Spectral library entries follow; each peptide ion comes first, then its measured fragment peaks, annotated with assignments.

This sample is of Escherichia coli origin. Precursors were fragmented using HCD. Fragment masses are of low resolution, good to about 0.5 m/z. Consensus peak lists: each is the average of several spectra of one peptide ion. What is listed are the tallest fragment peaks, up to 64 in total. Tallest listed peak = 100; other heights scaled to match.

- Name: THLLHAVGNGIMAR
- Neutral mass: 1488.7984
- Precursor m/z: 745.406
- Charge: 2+
#Mass	Relative intensity	ion
132.80	22
175.18	42	y1
180.40	28
186.89	20
224.34	21
227.36	25
228.00	29
239.12	88	b2
279.15	27
301.37	28
302.11	46
302.96	20
352.16	86	b3
353.13	47
368.04	31
384.31	24
401.33	28
413.20	37
437.39	21	a4
461.30	24
466.45	19
468.47	31
498.71	24
511.82	27
520.47	49
525.50	19
532.07	25
534.20	20
538.12	20
560.60	27
572.86	23
585.82	22
598.40	46
607.68	32
625.53	20
637.43	20
644.30	19	y6-NH3
673.23	32
677.06	37
680.53	30
693.00	25
703.06	25
705.72	41
718.35	58	y7
727.50	42
728.38	36
736.58	32	precursor-H2O 2+
817.47	96	y8
818.57	36	y8 isotope
838.04	29
846.53	32
847.49	20
848.38	20
888.48	84	y9
1011.67	27
1025.59	90	y10
1060.55	23
1061.43	30
1104.52	32
1138.59	100	y11
1162.79	24
1210.77	23
1276.64	54
1277.58	32
END
Probability: 99%

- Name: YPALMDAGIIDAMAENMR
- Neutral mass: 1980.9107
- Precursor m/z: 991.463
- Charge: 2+
#Mass	Relative intensity	ion
159.00	37
169.03	45
170.19	24
229.26	19
244.07	20
259.14	20
261.05	45	b2
282.16	29
283.02	18
332.09	59	b3
355.13	57
356.32	18
384.34	19
410.78	21
417.12	27	a4
420.14	25	y3
440.24	22
445.35	25	b4
451.70	21
480.39	20
541.25	20
551.36	28
576.58	20
691.45	21	b6
693.52	20
719.23	22
741.36	21
762.46	26	b7
775.20	18
785.24	19
802.07	24
822.35	100	y7
823.23	27	y7 isotope
889.72	32
905.09	19
906.48	19
908.88	18
910.62	39
917.36	20
937.42	56	y8
938.47	51
983.19	38
986.22	31
1050.48	48	y9
1051.44	41
1087.71	21
1098.76	18
1164.61	19
1220.67	71	y11
1221.61	72
1237.70	17
1291.56	51	y12
1292.65	45	y12 isotope
1398.07	21
1406.71	82	y13
1407.79	63	y13 isotope
1413.96	72
1414.90	81
1415.88	18
1515.78	33
1537.82	27	y14
1538.59	69
1652.00	29
1722.90	25
END
Probability: 99%